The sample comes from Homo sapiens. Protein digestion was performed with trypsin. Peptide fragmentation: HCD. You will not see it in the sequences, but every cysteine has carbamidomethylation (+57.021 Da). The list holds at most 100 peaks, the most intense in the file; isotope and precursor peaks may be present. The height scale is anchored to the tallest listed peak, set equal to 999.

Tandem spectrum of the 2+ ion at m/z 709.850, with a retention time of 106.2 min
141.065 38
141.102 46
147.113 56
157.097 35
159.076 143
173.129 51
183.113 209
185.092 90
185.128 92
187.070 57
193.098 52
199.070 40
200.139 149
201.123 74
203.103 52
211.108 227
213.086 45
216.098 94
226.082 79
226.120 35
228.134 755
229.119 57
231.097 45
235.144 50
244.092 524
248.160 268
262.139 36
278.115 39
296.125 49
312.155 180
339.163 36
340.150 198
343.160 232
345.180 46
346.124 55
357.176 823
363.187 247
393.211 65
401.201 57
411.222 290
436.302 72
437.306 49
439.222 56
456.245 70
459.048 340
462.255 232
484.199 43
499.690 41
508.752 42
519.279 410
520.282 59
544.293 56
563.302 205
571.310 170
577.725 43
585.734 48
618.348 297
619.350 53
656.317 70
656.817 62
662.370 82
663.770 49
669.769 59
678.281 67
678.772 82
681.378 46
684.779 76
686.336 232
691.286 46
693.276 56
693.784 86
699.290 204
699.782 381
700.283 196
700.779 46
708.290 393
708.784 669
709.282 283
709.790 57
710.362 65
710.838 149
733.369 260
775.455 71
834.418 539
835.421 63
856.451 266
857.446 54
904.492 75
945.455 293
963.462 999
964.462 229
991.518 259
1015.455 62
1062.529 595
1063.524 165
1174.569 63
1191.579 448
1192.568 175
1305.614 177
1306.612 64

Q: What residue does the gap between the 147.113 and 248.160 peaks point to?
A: Observed 101.047, residue mass 101.048, matched to threonine (T).

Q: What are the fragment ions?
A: 147.11 y1+; 157.10 int VG; 200.14 a2+; 201.12 int EV-CO; 203.10 int Q[Deamidated]T-CO; 211.11 b2-NH3+; 213.09 int Q[Deamidated]T-H2O; 216.10 int NE-CO; 226.08 int NE-H2O; 228.13 b2+; 229.12 int EV; 231.10 int Q[Deamidated]T; 244.09 int NE; 248.16 y2+; 339.16 b3-H2O+; 340.15 b3-NH3+; 343.16 int NEV; 345.18 y3-H2O+; 346.12 int Q[Deamidated]TD; 357.18 b3+; 363.19 y3+; 439.22 b4-NH3+; 456.25 b4+; 462.26 y4+; 519.28 y5+; 520.28 y5+ iso1; 618.35 y6+; 619.35 y6+ iso1; 686.34 b6+; 733.37 y7+; 834.42 y8+; 835.42 y8+ iso1; 945.46 y9-H2O+; 963.46 y9+; 964.46 y9+ iso1; 1062.53 y10+; 1063.52 y10+ iso1; 1191.58 y11+; 1305.61 y12+; 1306.61 y12+ iso1

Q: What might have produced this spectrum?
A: INEVQ[Deamidated]TDVGVDTK
Assignment confidence: highly likely
Competing matches: n/a

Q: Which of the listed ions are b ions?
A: b2, b3, b4 and b6.

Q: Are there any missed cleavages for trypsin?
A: Zero.